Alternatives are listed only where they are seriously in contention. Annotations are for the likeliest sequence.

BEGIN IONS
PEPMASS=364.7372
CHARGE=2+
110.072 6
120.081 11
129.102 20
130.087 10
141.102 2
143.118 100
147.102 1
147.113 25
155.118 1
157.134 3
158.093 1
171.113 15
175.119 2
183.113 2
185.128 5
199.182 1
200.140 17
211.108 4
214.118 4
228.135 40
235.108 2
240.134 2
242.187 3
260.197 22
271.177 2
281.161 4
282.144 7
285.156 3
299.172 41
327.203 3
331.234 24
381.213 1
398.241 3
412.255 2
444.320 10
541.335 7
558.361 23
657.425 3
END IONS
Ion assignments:
y1 +K 147.113
y2 +L 260.197
y3 +A 331.234
y4 +L 444.320
y5 +N 558.361
y6 +V 657.425
b2 +AV 171.113
b3 +N 285.156
b4 +L 398.241
y1-H2O 129.102
y1-NH3 130.087
y2-H2O 242.187
y5-NH3 541.335
b4-NH3 381.213
a2 143.118
internal LA-CO 157.134
internal LA 185.128
internal NL-CO 200.140
internal VN 214.118
internal NL 228.135
internal NLA 299.172
internal VNL 327.203
internal NLAL 412.255
Proposed peptide: AVNLALK
Certainty: 99%
Elemental formula: C33H61N9O9
Mass error: +0.9 ppm
Cleavages seen: 6 of 6
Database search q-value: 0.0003
From protein: 2-methylcitrate dehydratase (NCU00680, Q7SHX3)
Stretches of unproven order: none

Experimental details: Taxon: Neurospora crassa. The peptides result from digestion with trypsin. Spectra from Q Exactive.